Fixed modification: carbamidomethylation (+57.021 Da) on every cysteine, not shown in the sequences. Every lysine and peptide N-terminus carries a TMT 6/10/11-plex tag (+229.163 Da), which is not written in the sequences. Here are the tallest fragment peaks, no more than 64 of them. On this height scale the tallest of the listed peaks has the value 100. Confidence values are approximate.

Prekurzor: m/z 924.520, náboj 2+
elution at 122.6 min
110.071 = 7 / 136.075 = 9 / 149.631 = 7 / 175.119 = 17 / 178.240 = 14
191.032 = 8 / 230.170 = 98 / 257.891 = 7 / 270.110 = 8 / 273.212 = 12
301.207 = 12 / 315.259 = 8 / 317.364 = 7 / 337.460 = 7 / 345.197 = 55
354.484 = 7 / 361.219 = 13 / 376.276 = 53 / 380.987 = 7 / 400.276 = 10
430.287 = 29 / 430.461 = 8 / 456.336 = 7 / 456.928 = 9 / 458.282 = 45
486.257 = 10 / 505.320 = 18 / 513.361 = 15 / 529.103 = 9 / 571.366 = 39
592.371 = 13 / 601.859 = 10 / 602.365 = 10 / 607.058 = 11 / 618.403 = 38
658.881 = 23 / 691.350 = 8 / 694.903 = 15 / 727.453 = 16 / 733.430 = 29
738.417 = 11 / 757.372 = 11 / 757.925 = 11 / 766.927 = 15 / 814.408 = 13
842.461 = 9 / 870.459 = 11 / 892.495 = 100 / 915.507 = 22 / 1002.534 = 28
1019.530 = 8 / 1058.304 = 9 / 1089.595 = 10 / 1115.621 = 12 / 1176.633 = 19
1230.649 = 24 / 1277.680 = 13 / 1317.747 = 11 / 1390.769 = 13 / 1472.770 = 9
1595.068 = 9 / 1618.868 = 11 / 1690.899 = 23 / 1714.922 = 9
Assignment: DILTSNEIDIEK
Reliability: 99%
Next best: none in contention
Molecular formula: C75[13C]8H140N16[15N]2O28
Monoisotopic mass: 1847.0294 Da
Intensity explained: 47%
Species: Felis catus
Assigned peaks: 230.170 whole tag; 345.197 b1; 376.276 y1; 430.287 a2; 458.282 b2; 505.320 y2; 571.366 b3; 618.403 y3; 733.430 y4; 1002.534 b7; 1089.595 y7; 1115.621 b8; 1176.633 y8; 1230.649 b9; 1277.680 y9; 1390.769 y10; 1472.770 b11

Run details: Sample origin: Felis catus. Conditions of this sample: material: kidney cortex. The sample was digested using trypsin. For these measurements the instrument was Orbitrap Fusion Lumos.